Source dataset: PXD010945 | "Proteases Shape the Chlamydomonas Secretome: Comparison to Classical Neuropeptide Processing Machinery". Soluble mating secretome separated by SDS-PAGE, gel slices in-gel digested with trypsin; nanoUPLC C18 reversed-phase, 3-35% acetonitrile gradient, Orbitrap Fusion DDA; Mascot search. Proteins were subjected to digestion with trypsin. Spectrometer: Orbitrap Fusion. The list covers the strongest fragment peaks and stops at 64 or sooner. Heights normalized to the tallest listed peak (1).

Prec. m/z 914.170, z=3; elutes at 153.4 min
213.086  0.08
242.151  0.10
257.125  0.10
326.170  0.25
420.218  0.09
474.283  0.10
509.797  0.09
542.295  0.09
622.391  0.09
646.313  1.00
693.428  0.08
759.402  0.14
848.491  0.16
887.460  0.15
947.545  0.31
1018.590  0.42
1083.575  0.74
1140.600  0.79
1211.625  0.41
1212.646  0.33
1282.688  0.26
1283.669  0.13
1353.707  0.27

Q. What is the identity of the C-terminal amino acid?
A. Arginine (R).

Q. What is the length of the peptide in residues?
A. Its length is 28 residues.

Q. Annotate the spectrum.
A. b2 (213.086); int. LQ (242.151); int. QQ (257.125); b3 (326.170); y4 (420.218); y10++ (542.295); y6 (646.313); y7 (759.402); b9 (848.491); y8 (887.460); b10 (947.545); b11 (1018.590); y10 (1083.575); y11 (1140.600); y12 (1211.625); y13 (1282.688); y14 (1353.707)

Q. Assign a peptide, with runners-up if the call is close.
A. DPLPGAIALVALQQAAAGPVQLPEGSTR
Match probability: 99%

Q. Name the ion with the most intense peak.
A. You are looking at y6 at m/z 646.313, which corresponds to the last 6 residues (PEGSTR), charge 1+.

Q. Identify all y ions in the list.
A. y4, y6, y7, y8, y10, y11, y12, y13 and y14.